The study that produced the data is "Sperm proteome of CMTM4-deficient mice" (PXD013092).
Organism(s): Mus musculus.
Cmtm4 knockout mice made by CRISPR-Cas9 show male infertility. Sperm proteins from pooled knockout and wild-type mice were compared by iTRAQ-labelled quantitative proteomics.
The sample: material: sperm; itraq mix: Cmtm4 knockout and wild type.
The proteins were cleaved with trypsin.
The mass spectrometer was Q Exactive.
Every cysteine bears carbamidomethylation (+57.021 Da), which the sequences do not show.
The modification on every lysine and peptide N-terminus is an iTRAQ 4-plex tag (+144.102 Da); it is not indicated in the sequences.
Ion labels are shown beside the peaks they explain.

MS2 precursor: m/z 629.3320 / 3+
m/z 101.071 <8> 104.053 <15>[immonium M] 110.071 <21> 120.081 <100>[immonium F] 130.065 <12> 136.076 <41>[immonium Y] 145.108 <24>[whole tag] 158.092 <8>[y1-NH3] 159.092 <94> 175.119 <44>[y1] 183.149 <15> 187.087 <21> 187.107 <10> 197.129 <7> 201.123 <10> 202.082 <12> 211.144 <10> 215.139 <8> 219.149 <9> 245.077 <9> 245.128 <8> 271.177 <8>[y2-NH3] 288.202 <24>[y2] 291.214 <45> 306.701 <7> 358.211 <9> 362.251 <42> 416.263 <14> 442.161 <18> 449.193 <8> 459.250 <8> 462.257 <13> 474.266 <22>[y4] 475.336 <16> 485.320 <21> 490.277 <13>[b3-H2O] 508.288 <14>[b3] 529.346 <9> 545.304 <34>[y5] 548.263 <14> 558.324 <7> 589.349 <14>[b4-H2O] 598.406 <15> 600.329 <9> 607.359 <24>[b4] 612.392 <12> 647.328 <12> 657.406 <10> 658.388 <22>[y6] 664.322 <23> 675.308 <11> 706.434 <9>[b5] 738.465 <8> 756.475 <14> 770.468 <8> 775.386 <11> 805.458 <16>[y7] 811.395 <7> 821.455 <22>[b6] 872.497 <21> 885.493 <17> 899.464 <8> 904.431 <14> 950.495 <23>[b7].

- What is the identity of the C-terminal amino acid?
  The residue is arginine (R).

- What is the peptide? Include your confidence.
  VYTVVDEMFLAGEIR, almost certain, 99%

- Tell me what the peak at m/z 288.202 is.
  m/z 288.202 is labelled y2, which refers to the last 2 residues (IR), charge 1+.

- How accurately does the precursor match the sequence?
  A theoretical m/z of 629.3332 puts the error at -1.9 ppm.